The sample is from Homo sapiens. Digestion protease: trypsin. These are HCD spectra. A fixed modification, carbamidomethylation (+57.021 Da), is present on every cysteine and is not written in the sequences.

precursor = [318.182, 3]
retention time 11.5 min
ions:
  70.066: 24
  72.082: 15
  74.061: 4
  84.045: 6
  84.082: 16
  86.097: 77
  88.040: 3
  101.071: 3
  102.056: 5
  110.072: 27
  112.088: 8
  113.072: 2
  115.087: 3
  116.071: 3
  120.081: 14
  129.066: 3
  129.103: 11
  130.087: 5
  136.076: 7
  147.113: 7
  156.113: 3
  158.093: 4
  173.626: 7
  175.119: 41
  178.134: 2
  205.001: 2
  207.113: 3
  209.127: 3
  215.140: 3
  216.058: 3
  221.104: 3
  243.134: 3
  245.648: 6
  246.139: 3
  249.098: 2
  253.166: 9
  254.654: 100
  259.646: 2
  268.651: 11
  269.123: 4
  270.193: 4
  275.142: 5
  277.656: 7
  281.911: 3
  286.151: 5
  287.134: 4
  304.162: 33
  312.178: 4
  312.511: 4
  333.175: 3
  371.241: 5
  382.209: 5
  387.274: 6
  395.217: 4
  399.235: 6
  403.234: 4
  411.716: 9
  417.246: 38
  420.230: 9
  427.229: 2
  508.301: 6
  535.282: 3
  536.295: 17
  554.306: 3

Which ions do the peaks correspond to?
ion	m/z
y1 +R	175.119
y2 +E	304.162
y3 +L	417.246
y3 2+	209.127
y4 +H	554.306
y4 2+	277.656
y6 2+ +RE	420.230
b2 +LR	270.193
b3 +E	399.235
b4 +H	536.295
b4 2+	268.651
y1-NH3	158.093
y2-H2O	286.151
y2-NH3	287.134
y5-H2O 2+	333.175
y6-NH3 2+	411.716
b2-NH3	253.166
b3-NH3	382.209
b4-H2O 2+	259.646
a3	371.241
a4	508.301
p-H2O 3+	312.178
p-NH3 3+	312.511
internal LE-CO	215.140
internal LE	243.134
imm E-H2O	84.045
imm L/I	86.097
imm E	102.056
imm H	110.072
imm R-NH3	112.088

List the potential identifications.
LREHLER (very high, 99%)

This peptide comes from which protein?
Zinc finger CCHC domain-containing protein 2 (ZCCHC2, Q9C0B9), residues 280 to 286 (shared; other genes: 1).

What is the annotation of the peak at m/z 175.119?
The signal at m/z 175.119 corresponds to y1, namely the last residue (R), charge 1+.

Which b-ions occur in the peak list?
b2, b3 and b4.